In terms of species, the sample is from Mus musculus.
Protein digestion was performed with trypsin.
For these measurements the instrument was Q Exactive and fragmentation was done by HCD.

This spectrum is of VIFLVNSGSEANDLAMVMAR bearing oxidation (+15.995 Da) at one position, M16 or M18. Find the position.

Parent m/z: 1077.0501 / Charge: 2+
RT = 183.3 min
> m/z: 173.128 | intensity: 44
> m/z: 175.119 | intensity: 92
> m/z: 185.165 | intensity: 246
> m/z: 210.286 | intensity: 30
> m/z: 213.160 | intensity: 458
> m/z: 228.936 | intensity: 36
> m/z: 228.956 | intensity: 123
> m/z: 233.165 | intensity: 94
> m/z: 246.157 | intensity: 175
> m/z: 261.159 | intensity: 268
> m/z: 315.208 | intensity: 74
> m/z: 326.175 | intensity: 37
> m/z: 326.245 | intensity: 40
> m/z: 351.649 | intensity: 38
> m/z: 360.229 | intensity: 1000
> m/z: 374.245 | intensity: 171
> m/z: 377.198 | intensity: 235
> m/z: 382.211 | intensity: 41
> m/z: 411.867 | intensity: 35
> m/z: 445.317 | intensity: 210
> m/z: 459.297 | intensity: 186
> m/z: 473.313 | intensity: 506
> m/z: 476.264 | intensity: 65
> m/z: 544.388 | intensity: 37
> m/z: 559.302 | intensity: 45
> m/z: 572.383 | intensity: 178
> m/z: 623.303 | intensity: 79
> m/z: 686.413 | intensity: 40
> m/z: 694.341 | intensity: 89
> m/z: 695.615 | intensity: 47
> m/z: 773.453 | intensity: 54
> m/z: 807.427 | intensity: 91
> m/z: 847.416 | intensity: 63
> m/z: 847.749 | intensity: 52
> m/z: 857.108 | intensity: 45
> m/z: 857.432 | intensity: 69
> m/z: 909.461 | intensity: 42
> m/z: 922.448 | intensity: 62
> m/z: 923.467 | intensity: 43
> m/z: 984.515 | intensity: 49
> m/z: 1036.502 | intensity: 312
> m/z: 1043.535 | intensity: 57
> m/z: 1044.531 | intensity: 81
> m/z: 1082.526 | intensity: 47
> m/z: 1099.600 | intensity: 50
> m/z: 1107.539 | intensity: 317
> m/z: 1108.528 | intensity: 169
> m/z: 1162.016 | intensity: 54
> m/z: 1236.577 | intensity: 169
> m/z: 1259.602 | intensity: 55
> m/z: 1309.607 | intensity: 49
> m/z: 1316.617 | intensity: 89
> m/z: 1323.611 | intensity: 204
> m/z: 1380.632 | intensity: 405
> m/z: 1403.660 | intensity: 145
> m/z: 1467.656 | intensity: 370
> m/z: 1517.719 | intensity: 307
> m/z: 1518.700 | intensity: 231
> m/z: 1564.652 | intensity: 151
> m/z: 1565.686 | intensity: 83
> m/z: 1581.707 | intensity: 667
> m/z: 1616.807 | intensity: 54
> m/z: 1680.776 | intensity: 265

It sits on M16: VIFLVNSGSEANDLAM(+15.99)VMAR. Placement on M16 fits y3+ at 377.198 and y4+ at 476.264; placement on M18 does not.

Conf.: 90%
Ions assigned: 175.119: y1+, 246.157: y2+, 377.198: y3+, 476.264: y4+, 623.303: y5+, 694.341: y6+, 807.427: y7+, 922.448: y8+, 1036.502: y9+, 1107.539: y10+, 1236.577: y11+, 1323.611: y12+, 1380.632: y13+, 1467.656: y14+, 1581.707: y15+, 1680.776: y16+, 213.160: b2+, 360.229: b3+, 473.313: b4+, 572.383: b5+, 773.453: b7+, 559.302: y5-CH4SO+, 1043.535: y10-CH4SO+, 1259.602: y12-CH4SO+, 1403.660: y14-CH4SO+, 185.165: a2+, 445.317: a4+, 544.388: a5+, 233.165: internal IF-CO, 261.159: internal IF, 374.245: internal IFL